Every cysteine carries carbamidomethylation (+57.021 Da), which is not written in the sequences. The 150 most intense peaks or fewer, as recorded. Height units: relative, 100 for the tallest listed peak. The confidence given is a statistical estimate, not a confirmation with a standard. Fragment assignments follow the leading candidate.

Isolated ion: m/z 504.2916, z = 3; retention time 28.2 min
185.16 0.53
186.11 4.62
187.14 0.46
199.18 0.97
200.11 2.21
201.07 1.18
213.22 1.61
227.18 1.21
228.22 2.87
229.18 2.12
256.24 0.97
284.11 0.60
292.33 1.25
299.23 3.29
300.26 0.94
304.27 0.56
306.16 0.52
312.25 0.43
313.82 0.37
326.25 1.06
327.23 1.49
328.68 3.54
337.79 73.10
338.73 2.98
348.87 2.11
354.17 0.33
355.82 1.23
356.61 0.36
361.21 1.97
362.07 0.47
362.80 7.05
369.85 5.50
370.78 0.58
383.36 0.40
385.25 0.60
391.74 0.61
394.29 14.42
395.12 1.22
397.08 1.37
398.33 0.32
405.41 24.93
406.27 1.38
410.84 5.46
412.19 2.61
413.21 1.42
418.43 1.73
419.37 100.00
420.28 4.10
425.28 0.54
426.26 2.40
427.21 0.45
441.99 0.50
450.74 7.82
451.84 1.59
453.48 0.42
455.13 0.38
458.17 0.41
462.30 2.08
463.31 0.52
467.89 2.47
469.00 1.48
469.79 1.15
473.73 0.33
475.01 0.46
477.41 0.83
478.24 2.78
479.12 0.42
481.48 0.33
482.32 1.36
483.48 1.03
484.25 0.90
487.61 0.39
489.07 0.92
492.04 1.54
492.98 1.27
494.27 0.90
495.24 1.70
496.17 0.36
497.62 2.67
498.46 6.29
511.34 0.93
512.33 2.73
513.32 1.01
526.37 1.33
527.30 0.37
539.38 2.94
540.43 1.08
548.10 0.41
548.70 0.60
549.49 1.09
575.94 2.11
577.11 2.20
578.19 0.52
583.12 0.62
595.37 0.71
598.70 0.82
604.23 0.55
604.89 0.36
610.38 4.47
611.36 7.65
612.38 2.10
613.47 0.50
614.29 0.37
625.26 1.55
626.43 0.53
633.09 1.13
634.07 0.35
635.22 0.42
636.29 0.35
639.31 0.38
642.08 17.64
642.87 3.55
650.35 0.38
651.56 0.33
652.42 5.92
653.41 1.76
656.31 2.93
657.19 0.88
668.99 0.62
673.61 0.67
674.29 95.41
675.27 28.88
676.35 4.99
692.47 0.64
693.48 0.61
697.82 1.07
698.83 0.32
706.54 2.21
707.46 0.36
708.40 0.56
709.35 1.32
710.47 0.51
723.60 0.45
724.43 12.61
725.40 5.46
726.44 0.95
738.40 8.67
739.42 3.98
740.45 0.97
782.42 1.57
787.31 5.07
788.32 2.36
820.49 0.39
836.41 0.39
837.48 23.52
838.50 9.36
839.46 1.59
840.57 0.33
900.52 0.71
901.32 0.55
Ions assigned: 186.11 b2; 337.79 y6²⁺; 362.80 b7²⁺; 394.29 y7²⁺; 419.37 b8²⁺; 450.74 y8²⁺; 462.30 y4; 463.31 y4 M+1; 467.89 b9²⁺; 512.33 b5; 513.32 b5 M+1; 575.94 b11²⁺; 611.36 b6; 612.38 b6 M+1; 656.31 y6-H2O; 657.19 y6-H2O M+1; 674.29 y6; 675.27 y6 M+1; 724.43 b7; 725.40 b7 M+1; 787.31 y7; 788.32 y7 M+1; 837.48 b8; 838.50 b8 M+1
Proposed sequence: GKNIVVLLPDTGER 0.99
Calculated monoisotopic mass: 1509.8515 Da; Bond coverage: 8 of 13; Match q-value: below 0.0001; Precursor neutral mass: 1509.853 Da

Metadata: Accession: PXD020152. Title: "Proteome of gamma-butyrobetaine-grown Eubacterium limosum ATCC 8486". The sample is from Eubacterium limosum. The proteins had been digested by trypsin. Instrument for these spectra: Orbitrap Fusion. Fragment tolerance: 0.5 m/z.